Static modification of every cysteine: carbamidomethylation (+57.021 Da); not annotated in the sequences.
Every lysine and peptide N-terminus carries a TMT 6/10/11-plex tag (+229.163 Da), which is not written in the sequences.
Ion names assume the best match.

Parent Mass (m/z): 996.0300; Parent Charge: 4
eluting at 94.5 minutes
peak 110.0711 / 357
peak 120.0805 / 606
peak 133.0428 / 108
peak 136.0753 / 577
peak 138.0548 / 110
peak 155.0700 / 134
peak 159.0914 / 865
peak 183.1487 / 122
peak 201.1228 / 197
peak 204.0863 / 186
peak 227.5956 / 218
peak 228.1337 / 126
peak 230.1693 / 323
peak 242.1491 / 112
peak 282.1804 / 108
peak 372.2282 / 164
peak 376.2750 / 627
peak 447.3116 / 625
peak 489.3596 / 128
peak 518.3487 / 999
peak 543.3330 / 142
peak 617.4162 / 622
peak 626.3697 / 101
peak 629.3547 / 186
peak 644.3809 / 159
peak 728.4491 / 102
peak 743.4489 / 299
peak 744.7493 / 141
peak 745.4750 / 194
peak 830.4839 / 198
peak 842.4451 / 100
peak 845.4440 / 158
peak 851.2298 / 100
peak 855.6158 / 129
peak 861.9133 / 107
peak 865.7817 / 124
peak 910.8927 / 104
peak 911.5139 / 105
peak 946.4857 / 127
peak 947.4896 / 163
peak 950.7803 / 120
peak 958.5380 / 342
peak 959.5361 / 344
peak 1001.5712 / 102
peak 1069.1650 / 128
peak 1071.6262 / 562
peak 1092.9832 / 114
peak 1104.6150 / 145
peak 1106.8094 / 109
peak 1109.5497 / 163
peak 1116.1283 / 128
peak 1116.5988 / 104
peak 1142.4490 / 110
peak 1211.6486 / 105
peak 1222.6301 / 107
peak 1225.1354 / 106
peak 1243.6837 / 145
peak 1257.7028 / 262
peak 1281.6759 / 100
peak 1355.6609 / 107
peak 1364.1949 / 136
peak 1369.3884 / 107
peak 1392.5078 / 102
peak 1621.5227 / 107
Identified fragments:
ion	m/z
y1+	376.2750
y2+	447.3116
y3+	518.3487
y4+	617.4162
y5+	745.4750
b3+	543.3330
b4+	644.3809
b5+	743.4489
b6+	830.4839
b7+	958.5380
b8+	1071.6262
b9+	1257.7028
y5-NH3+	728.4491
b4-H2O+	626.3697
internal TV	201.1228
internal NL	228.1337
internal QL	242.1491
internal PAL	282.1804
imm H	110.0711
imm C(cam)	133.0428
imm W	159.0914
cleaved tag	230.1693
b7+ isotope	959.5361
Leading candidate: LAETVSQLWPALQELAHCGNLSCLSDLQVAAK, probability 90%
Modified residues: only the fixed ones
Cleavages seen: 12 of 31
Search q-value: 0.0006
Order not shown by the fragments: L1-E3, P10-L27

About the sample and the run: The origin of the sample is Mus musculus. Tissue lysis in RIPA, acetone precipitation, trypsin digestion, TMT11plex labelling, ZIC-HILIC glycopeptide enrichment; Vanquish Neo nanoLC, Orbitrap Exploris 240, DDA stepped HCD. Sample details: strain: C57BL/6N; sex: male and female mixed in TMT set. Digestion protease: trypsin. For these measurements the instrument was Orbitrap Exploris 240 and fragmentation was done by HCD.